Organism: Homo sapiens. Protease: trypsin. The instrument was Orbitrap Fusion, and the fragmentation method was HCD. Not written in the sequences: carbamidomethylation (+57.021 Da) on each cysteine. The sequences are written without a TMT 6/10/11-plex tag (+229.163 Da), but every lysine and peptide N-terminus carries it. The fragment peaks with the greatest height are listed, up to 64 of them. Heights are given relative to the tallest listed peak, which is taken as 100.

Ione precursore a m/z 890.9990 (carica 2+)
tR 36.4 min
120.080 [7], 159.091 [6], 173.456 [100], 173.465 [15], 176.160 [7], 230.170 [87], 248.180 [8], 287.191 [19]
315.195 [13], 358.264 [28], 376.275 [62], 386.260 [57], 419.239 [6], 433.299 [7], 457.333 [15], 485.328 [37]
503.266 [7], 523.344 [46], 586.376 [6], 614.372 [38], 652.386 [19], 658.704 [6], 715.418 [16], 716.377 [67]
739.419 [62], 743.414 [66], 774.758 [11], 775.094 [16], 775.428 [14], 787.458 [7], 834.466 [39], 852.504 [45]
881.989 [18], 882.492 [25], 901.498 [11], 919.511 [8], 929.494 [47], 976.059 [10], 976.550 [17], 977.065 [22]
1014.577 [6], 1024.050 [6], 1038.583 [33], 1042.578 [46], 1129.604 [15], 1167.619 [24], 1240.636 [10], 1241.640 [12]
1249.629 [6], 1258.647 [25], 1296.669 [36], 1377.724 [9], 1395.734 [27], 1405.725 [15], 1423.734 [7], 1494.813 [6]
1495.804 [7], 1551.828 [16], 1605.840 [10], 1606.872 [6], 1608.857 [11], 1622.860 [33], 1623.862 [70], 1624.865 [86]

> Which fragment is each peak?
[(120.08, "Imm-F"), (159.09, "Imm-W"), (230.17, "tag ion"), (287.19, "b1"), (358.26, "a2"), (376.28, "y1"), (386.26, "b2"), (457.33, "a3"), (485.33, "b3"), (523.34, "y2"), (586.38, "a4"), (614.37, "b4"), (652.39, "y3"), (715.42, "a5"), (739.42, "y4"), (743.41, "b5"), (852.50, "y5"), (881.99, "p-H2O++"), (882.49, "p-NH3++"), (901.50, "a6"), (929.49, "b6"), (1014.58, "a7"), (1038.58, "y6"), (1042.58, "b7"), (1129.60, "b8"), (1167.62, "y7"), (1240.64, "b9-H2O"), (1241.64, "b9-H2O iso1"), (1258.65, "b9"), (1296.67, "y8"), (1377.72, "y9-H2O"), (1395.73, "y9"), (1405.73, "b10"), (1494.81, "y10"), (1495.80, "y10 iso1")]

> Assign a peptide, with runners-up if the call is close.
GVVEEWLSEFK - 99%